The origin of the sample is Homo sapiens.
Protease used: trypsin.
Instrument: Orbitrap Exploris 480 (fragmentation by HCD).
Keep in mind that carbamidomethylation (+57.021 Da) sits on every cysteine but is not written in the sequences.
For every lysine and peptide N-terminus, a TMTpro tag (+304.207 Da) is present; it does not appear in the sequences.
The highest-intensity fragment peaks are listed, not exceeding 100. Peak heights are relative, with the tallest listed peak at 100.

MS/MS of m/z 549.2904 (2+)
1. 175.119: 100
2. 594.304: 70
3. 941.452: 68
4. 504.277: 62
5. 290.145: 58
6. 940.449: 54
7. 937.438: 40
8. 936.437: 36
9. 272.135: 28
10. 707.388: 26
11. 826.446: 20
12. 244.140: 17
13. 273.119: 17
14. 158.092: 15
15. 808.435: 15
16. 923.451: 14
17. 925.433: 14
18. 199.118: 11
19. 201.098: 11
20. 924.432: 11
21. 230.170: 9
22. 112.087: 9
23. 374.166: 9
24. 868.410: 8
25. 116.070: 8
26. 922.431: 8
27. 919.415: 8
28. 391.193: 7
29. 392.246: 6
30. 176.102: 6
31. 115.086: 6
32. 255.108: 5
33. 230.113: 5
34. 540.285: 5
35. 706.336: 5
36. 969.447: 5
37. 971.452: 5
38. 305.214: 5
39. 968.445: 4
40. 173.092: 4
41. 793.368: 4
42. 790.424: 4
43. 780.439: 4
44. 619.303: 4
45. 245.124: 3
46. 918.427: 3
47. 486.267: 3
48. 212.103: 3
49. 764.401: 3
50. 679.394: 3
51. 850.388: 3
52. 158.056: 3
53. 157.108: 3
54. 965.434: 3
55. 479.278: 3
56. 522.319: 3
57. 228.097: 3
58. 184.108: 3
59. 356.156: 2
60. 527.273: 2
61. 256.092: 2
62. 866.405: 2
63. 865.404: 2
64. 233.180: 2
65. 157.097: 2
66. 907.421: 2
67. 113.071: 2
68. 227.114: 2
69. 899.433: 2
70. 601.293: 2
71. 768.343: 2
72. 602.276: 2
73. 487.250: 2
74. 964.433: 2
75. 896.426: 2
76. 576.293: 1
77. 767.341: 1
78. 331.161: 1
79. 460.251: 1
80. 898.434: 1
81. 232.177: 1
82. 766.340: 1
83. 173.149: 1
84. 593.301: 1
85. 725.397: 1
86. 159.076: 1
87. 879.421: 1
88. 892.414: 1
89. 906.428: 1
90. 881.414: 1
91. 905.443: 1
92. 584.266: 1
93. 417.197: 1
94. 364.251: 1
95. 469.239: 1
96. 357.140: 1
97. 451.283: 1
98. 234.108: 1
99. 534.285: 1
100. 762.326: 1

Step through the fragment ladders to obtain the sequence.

Precursor record: m/z 549.2904 | charge 2+ | neutral mass 1096.566 Da.

y ions read from the C-terminal end; the starting point is water plus a proton (19.018):
y1 175.119: +156.101 = R
y2 290.145: +115.026 = D
y3 391.193: +101.048 = T
y4 504.277: +113.084 = L/I
y5 619.303: +115.026 = D
y6 706.336: +87.033 = S
What is left from the last y ion to MH+: 391.24 = S with the terminal +304.21

b ladder from the N-terminus, baseline proton = 1.007:
b1 392.246: +391.239 = S with the terminal +304.21
b2 479.278: +87.032 = S
b3 594.304: +115.026 = D
b4 707.388: +113.084 = L/I
b5 808.435: +101.047 = T
From: last b ion; to: whole peptide (MH+ - H2O); difference: 271.13 = tentatively D + R, order unknown

Peptide: SSDLTDR | calculated mass: 1096.569 Da. The masses do not tell L from I, so that choice is not read from the ladders.

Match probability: 0.99
Interpreted peaks: 112.09 immonium R-NH3, 157.11 y1-H2O+, 158.09 y1-NH3+, 175.12 y1+, 272.14 y2-H2O+, 273.12 y2-NH3+, 290.15 y2+, 305.21 whole tag, 364.25 a1+, 374.17 y3-NH3+, 391.19 y3+, 392.25 b1+, 417.20 internal SDLT, 451.28 a2+, 479.28 b2+, 486.27 y4-H2O+, 487.25 y4-NH3+, 504.28 y4+, 540.29 parent-H2O++, 576.29 b3-H2O+, 594.30 b3+, 601.29 y5-H2O+, 602.28 y5-NH3+, 619.30 y5+, 679.39 a4+, 706.34 y6+, 707.39 b4+, 780.44 a5+, 790.42 b5-H2O+, 808.44 b5+, 905.44 b6-H2O+